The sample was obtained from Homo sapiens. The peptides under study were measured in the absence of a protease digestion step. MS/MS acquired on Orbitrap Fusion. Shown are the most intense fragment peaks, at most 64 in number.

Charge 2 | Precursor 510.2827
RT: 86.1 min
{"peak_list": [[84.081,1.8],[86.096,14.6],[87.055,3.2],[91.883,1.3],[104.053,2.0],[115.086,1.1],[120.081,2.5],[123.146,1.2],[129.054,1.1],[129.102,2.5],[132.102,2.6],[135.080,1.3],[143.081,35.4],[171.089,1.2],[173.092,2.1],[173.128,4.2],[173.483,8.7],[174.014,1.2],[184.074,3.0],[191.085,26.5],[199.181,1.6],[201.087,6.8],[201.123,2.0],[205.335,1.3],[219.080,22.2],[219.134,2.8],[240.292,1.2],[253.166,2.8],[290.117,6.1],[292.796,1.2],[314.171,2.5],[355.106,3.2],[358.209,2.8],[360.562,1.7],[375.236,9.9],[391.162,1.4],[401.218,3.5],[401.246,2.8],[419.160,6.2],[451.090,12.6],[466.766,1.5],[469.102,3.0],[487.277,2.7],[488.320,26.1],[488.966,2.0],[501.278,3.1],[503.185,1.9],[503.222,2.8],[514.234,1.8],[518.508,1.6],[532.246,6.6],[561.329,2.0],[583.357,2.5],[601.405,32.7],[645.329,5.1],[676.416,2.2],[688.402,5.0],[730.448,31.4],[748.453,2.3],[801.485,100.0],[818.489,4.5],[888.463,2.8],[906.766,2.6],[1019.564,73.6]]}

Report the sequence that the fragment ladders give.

The precursor ion at m/z 510.2827 carries charge 2+, so its neutral mass is 1018.551 Da.

In the y series, reading runs from the C-terminus and begins at water plus a proton (19.018):
y1 132.102: +113.084 = L/I
y2 219.134: +87.032 = S
y3 375.236: +156.102 = R
y4 488.320: +113.084 = L/I
y5 601.405: +113.085 = L/I
y6 730.448: +129.043 = E
y7 801.485: +71.037 = A
Delta (MH+ - last y): 218.07 = a gap that may be A + M(+15.99), or M + S (this step gives no order)

b series (read from the N-terminus; start 1.007, a proton):
b2 219.080: +218.073 = a gap that may be A + M(+15.99), or M + S (this step gives no order)
b3 290.117: +71.037 = A
b4 419.160: +129.043 = E
b5 532.246: +113.086 = L/I
b6 645.329: +113.083 = L/I
b8 888.463: +243.134 = a gap that may be D + K, or R + S (this step gives no order)
The whole peptide (MH+ - H2O) lies 113.08 above the last b ion, matching L/I

These steps get as far as {218.073}AELLRSL, leaving the gaps open. Each L may be isoleucine.

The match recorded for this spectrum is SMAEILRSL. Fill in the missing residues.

218.073: SM, 218.073 by calculation
The peptide's calculated mass is 1018.548 Da.

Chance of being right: 99%
Interpreted peaks:
| m/z | ion |
|---|---|
| 86.096 | immonium L/I |
| 104.053 | immonium M |
| 132.102 | y1 |
| 173.092 | internal-AE-CO |
| 191.085 | a2 |
| 201.087 | internal-AE |
| 201.123 | y2-H2O |
| 219.080 | b2 |
| 219.134 | y2 |
| 290.117 | b3 |
| 314.171 | internal-AEI |
| 358.209 | y3-NH3 |
| 375.236 | y3 |
| 391.162 | a4 |
| 401.218 | b7^2+ |
| 401.246 | y7^2+ |
| 419.160 | b4 |
| 466.766 | y8^2+ |
| 488.320 | y4 |
| 501.278 | p-H2O^2+ |
| 514.234 | b5-H2O |
| 532.246 | b5 |
| 601.405 | y5 |
| 645.329 | b6 |
| 730.448 | y6 |
| 801.485 | y7 |
| 888.463 | b8 |
| 1019.564 | p |